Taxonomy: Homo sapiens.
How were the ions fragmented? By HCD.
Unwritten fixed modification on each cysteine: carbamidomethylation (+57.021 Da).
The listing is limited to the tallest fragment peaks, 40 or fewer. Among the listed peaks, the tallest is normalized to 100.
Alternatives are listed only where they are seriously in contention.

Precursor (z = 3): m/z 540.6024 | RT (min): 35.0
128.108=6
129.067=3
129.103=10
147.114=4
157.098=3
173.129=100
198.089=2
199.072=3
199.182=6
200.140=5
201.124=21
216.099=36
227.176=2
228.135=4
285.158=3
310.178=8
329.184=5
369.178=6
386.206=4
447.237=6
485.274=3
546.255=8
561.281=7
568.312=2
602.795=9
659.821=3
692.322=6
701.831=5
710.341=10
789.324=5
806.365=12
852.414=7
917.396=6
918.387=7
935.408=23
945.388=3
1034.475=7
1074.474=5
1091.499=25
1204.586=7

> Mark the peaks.
| m/z | ion |
|---|---|
| 147.114 | y(1) +K |
| 310.178 | y(2) +Y |
| 447.237 | y(3) +H |
| 561.281 | y(4) +N |
| 692.322 | y(5) +M |
| 806.365 | y(6) +N |
| 935.408 | y(7) +E |
| 1034.475 | y(8) +V |
| 1091.499 | y(9) +G |
| 546.255 | y(9)++ |
| 1204.586 | y(10) +L |
| 602.795 | y(10)++ |
| 659.821 | y(11)++ +N |
| 710.341 | y(12)++ +T |
| 201.124 | b(2) +TV |
| 129.103 | y(1)-H2O |
| 917.396 | y(7)-H2O |
| 918.387 | y(7)-NH3 |
| 1074.474 | y(9)-NH3 |
| 701.831 | y(12)-NH3++ |
| 568.312 | b(6)-H2O |
| 173.129 | a(2) |
| 157.098 | GV internal |
| 198.089 | TN-H2O internal |
| 200.140 | NL-CO internal |
| 216.099 | TN internal |
| 228.135 | NL internal |
| 285.158 | NLG internal |
| 329.184 | TNL internal |
| 386.206 | TNLG internal |

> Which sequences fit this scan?
TVTNLGVENMNHYK (high, 99%)